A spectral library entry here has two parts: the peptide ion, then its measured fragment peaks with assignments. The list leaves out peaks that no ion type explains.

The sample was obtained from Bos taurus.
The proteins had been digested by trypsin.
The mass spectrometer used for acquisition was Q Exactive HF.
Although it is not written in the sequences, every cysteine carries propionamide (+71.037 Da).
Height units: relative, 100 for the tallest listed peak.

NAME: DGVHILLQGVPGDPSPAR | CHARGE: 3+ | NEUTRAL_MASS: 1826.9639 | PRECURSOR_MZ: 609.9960
> 527.293[100] y5
> 796.394[88] y8
> 398.702[46] y8^2
> 933.515[41] b9
> 175.119[36] y1
> 270.108[25] int(PGD)
> 522.265[16] b5
> 748.431[15] b7
> 876.484[14] b8
> 635.351[13] b6
> 1032.569[12] b10
> 699.336[12] y7
> 409.185[11] b4
Confidence: 99%

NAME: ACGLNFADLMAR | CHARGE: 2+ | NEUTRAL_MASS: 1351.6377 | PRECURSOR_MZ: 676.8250
> 1107.559[100] y10
> 937.452[85] y8
> 218.095[79] a2
> 120.081[45] immonium F
> 823.414[42] y7
> 303.112[41] b3
> 246.091[40] b2
> 490.282[40] y4
> 175.119[30] y1
> 605.306[25] y5
> 1050.536[19] y9
> 345.158[12] int(CGL)
> 377.196[12] y3
> 246.154[10] y2
> 920.425[10] y8-NH3
> 667.824[8] precursor-H2O^2
> 513.209[7] b5-NH3
Confidence: 99%